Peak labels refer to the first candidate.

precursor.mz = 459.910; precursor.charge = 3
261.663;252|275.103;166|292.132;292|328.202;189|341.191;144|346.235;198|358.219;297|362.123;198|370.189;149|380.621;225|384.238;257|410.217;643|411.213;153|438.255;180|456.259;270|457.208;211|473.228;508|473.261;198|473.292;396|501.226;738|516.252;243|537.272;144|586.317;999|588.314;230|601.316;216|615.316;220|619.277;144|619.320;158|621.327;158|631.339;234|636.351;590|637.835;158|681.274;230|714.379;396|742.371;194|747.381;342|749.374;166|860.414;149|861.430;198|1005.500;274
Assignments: {"473.292": "y4", "636.351": "y5 +Y", "501.226": "b4", "742.371": "b6 +LQ", "328.202": "y3-NH3", "456.259": "y4-NH3", "619.320": "y5-NH3", "747.381": "y6-NH3", "714.379": "a6"}
Proposed peptides:
1. SRPC[Carbamidomethyl]LQYQIGR | 90%
Mods: carbamidomethylation on C4
Elemental formula: C58H96N20O17S
Theoretical neutral mass: 1376.6983 Da
Matched intensity: 29%
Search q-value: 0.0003
Measured neutral mass: 1376.708 Da

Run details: The protease here was trypsin.